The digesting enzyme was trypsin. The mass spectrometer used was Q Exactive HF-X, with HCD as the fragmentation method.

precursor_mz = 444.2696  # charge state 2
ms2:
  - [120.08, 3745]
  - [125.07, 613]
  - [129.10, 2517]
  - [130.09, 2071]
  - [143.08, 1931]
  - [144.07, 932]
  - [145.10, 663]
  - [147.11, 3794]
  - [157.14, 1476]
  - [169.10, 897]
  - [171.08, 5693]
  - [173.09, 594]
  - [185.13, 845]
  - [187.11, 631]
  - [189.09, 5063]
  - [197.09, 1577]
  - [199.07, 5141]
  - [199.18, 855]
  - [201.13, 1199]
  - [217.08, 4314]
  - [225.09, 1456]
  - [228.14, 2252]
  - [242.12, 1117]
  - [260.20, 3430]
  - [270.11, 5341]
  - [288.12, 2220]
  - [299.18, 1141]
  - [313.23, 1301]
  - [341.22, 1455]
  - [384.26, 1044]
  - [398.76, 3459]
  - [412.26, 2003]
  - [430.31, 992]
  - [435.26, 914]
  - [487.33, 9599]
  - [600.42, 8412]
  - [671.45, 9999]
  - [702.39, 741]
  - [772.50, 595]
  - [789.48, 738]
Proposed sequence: ESALINIK (confidence 99%)
Modifications: none | Formula: C39H70N10O13 | Share of listed intensity explained: 69% | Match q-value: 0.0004 | Protein match: Phage abortive infection protein (MX635_09130, A0AAW8RG04) | Taxon: Carnobacterium divergens | Precursor neutral mass: 886.525 Da
Fragment assignments: [(147.11, "y1"), (260.20, "y2"), (487.33, "y4"), (600.42, "y5"), (671.45, "y6"), (217.08, "b2"), (288.12, "b3"), (129.10, "y1-H2O"), (130.09, "y1-NH3"), (199.07, "b2-H2O"), (270.11, "b3-H2O"), (189.09, "a2"), (435.26, "precursor-H2O++"), (157.14, "int. AL-CO"), (185.13, "int. AL"), (228.14, "int. IN"), (341.22, "int. LIN"), (412.26, "int. ALIN")]